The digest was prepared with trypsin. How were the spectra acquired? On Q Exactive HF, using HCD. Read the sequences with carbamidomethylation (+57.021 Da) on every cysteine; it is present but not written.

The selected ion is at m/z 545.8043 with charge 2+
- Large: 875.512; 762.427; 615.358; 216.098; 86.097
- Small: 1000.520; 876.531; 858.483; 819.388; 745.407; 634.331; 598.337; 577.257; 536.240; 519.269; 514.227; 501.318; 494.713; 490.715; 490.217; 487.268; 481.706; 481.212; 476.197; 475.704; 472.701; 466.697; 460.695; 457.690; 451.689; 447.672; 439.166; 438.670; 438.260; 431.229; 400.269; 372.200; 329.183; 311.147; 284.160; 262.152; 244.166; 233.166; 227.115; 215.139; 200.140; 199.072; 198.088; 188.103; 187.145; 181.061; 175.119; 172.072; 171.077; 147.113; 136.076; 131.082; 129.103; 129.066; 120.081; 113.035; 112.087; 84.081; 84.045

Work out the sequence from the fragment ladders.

Precursor at m/z 545.8043 and 2+, hence neutral mass 1089.594 Da.

y series, read from the C-terminus, beginning at water plus a proton (19.018):
y1 147.113: +128.095 = K
y2 244.166: +97.053 = P
y3 400.269: +156.103 = R
y4 501.318: +101.049 = T
y5 615.358: +114.040 = N
y6 762.427: +147.069 = F
y7 875.512: +113.085 = L/I
Spacing between the final y ion and MH+: 215.09 = tentatively N + T, or Q + S, order unknown

From the N-terminus, the b series, with one proton (1.007) as its origin:
b2 216.098: +215.091 = tentatively N + T, or Q + S, order unknown
b3 329.183: +113.085 = L/I

Partial sequence: <gap 215.091>LFNTRPK. L stands for leucine or isoleucine, which have the same mass.

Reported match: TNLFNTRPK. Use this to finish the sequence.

215.091 = TN (calculated 215.091)
Total: 1089.593 Da calculated, 1089.594 Da from the precursor.

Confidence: very strong, 99%
Annotation:
216.098,b2
762.427,y6
86.097,immonium L/I
615.358,y5
875.512,y7
244.166,y2
329.183,b3
120.081,immonium F
501.318,y4
745.407,y6-NH3
188.103,a2
112.087,immonium R-NH3
598.337,y5-NH3
129.103,y1-H2O
519.269,int. FNTR
84.081,immonium K-NH3
199.072,b2-NH3
372.200,int. NTR
147.113,y1
198.088,b2-H2O
438.260,y7++
400.269,y3
858.483,y7-NH3